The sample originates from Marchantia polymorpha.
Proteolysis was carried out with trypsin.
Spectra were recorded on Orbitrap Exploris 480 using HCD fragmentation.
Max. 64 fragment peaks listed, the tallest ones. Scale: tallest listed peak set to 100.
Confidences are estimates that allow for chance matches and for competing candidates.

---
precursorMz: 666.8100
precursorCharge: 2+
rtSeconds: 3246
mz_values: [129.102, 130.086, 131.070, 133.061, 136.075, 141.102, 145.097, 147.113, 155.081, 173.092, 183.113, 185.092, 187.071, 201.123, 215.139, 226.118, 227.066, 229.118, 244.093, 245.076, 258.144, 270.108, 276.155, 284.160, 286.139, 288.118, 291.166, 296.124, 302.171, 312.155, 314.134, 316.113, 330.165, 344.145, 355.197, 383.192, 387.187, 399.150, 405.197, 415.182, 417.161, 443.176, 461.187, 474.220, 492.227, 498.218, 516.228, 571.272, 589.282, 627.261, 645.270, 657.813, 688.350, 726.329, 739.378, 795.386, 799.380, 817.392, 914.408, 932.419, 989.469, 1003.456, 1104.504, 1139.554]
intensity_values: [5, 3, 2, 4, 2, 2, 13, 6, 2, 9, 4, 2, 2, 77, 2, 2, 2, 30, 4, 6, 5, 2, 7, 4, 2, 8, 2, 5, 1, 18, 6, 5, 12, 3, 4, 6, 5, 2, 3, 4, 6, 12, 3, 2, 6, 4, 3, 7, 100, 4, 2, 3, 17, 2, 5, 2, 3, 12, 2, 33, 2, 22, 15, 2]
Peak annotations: y1 +K 147.113 | y2 +E 276.155 | y3 +E 405.197 | y4 +S 492.227 | y5 +P 589.282 | y6 +V 688.350 | y7 +E 817.392 | y8 +D 932.419 | y9 +A 1003.456 | y10 +T 1104.504 | b2 +DL 229.118 | b3 +T 330.165 | b5 +AD 516.228 | b6 +E 645.270 | y1-H2O 129.102 | y1-NH3 130.086 | y2-H2O 258.144 | y3-H2O 387.187 | y4-H2O 474.220 | y5-H2O 571.272 | y7-H2O 799.380 | y8-H2O 914.408 | b3-H2O 312.155 | b4-H2O 383.192 | b5-H2O 498.218 | b6-H2O 627.261 | b7-H2O 726.329 | a2 201.123 | a3 302.171 | int. TA-CO 145.097 | int. TA-H2O 155.081 | int. TA 173.092 | int. PS 185.092 | int. AD 187.071 | int. LT 215.139 | int. DE-H2O 227.066 | int. DE 245.076 | int. TAD-H2O 270.108 | int. VPS 284.160 | int. TAD 288.118 | int. PSE-H2O 296.124 | int. PSE 314.134 | int. ADE 316.113 | int. DEV 344.145 | int. ADEV 415.182 | int. TADE 417.161 | int. PSEE 443.176
Assignment: DLTADEVPSEEK, probability 99%
Modifications: none
Chemical formula: C55H89N13O25
Precursor mass error: -2.9 ppm
Matched intensity: 91%
Bond coverage: 10 of 11
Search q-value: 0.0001
Protein: Uncharacterized protein (AXG93_2381s1380, A0A176VQ56)
Neutral mass: 1331.605 Da